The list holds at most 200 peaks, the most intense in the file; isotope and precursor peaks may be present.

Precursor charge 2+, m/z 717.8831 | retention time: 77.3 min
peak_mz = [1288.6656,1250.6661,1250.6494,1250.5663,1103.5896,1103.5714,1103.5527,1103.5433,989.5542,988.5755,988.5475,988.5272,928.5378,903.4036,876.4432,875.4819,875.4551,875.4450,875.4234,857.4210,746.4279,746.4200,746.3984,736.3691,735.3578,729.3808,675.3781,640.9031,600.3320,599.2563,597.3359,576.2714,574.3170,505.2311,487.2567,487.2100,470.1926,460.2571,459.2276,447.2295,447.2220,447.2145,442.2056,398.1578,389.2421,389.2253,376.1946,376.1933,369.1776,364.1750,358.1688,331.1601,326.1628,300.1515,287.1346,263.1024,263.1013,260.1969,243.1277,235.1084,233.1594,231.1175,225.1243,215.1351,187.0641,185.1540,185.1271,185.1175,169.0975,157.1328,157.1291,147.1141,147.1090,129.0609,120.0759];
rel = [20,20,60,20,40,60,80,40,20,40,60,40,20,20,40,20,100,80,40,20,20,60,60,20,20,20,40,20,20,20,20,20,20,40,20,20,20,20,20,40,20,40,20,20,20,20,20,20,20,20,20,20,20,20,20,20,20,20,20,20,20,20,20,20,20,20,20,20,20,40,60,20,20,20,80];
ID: ALFDLEATNAELK
Reliability: 0.99
Also possible: nothing close
Modifications: none
Error: +8.0 ppm
Intensity explained: 32%
Bonds covered: 10 of 12
Species: Chlamydomonas reinhardtii
Precursor neutral mass: 1433.752 Da
Cleavage: one end was not made by the enzyme
Order taken from the database: A1-L2, N9-A10
Explained peaks:
| m/z | ion |
|---|---|
| 875.45 | y8 |
| 1103.55 | y10 |
| 746.40 | y7 |
| 1250.65 | y11 |
| 157.13 | a2 |
| 505.23 | int(FDLE) |
| 675.38 | y6 |
| 876.44 | y8 iso1 |
| 988.53 | y9 |
| 147.11 | y1 |
| 185.13 | b2 |
| 260.20 | y2 |
| 287.13 | int(ATN) |
| 358.17 | int(ATNA) |
| 389.24 | y3 |
| 447.22 | b4 |
| 574.32 | y5 |
| 729.38 | y7-NH3 |
| 857.42 | y8-H2O |
| 1288.67 | b12 |

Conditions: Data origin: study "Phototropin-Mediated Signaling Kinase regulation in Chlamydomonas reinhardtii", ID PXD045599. The sample analysed here came from Chlamydomonas reinhardtii. Enzyme: trypsin. Data acquired on TripleTOF 5600.